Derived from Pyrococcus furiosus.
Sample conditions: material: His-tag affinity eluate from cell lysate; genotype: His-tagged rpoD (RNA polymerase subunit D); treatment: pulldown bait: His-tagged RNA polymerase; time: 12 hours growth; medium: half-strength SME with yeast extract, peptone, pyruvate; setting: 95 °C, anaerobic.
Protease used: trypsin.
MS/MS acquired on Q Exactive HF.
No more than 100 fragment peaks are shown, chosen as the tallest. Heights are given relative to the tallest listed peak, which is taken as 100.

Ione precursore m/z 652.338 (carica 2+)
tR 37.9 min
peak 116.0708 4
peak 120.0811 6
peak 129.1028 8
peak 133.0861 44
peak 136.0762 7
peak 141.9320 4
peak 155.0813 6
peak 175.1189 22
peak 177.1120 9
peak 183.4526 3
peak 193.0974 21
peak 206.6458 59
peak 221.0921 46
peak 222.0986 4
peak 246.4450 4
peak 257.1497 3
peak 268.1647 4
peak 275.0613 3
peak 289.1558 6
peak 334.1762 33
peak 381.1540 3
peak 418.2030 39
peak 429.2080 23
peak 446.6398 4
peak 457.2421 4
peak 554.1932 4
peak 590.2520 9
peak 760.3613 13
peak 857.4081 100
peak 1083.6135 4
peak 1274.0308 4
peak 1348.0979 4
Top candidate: GYILPGLGDAGDR (0.99)
Elemental formula: C57H90N16O19
Monoisotopic mass: 1302.6568 Da
Explained intensity: 64%
Bond coverage: 7 of 12
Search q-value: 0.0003
Organism: Pyrococcus furiosus
Precursor neutral mass: 1302.661 Da
Residues the ladder does not order: G1-Y2, G6-L7, G8-D9, A10-D12
Matched peaks:
y9 857.4081
b2 221.0921
y4 418.2030
b3 334.1762
y9++ 429.2080
y1 175.1189
a2 193.0974
y8 760.3613
y6 590.2520
imm Y 136.0762
internal PG 155.0813
internal LPG 268.1647